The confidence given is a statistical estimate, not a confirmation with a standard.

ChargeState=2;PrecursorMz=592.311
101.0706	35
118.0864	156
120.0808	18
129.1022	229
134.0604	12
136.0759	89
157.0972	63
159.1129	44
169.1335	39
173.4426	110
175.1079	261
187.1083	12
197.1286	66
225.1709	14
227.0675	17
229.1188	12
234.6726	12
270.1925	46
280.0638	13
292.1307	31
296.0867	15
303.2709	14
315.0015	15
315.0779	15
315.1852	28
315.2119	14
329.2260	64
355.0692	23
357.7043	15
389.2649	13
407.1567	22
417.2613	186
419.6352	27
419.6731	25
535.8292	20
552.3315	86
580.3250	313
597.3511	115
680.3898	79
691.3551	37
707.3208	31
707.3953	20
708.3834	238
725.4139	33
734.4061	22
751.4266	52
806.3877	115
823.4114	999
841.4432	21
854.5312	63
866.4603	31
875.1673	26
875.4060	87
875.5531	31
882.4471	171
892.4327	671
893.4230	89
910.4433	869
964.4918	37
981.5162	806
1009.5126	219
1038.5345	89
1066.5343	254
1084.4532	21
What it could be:
  RIFYQDSVGV [99%]
Formula: C54H82N14O16
Matched intensity: 81%
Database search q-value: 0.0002
Protein: Mesoderm-specific transcript homolog protein (MEST, Q5EB52)
Organism: Homo sapiens
Observed mass: 1182.607 Da
Order not shown by the fragments: R1-I2
Annotation: 101.0706 is imm. Q | 118.0864 is y1 | 120.0808 is imm. F | 136.0759 is imm. Y | 157.0972 is y2-H2O | 159.1129 is int. SV-CO | 175.1079 is y2 | 187.1083 is int. SV | 270.1925 is b2 | 292.1307 is int. YQ | 389.2649 is a3 | 407.1567 is int. YQD | 417.2613 is b3 | 552.3315 is a4 | 580.3250 is b4 | 680.3898 is a5 | 691.3551 is b5-NH3 | 708.3834 is b5 | 806.3877 is b6-NH3 | 823.4114 is b6 | 882.4471 is a7 | 892.4327 is b7-H2O | 893.4230 is b7-NH3 | 910.4433 is b7 | 981.5162 is a8 | 1009.5126 is b8 | 1038.5345 is a9 | 1066.5343 is b9

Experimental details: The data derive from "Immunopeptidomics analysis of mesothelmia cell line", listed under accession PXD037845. Species of origin: Homo sapiens. Digestion: none; peptides measured without protease treatment. The peptides were measured on Orbitrap Fusion.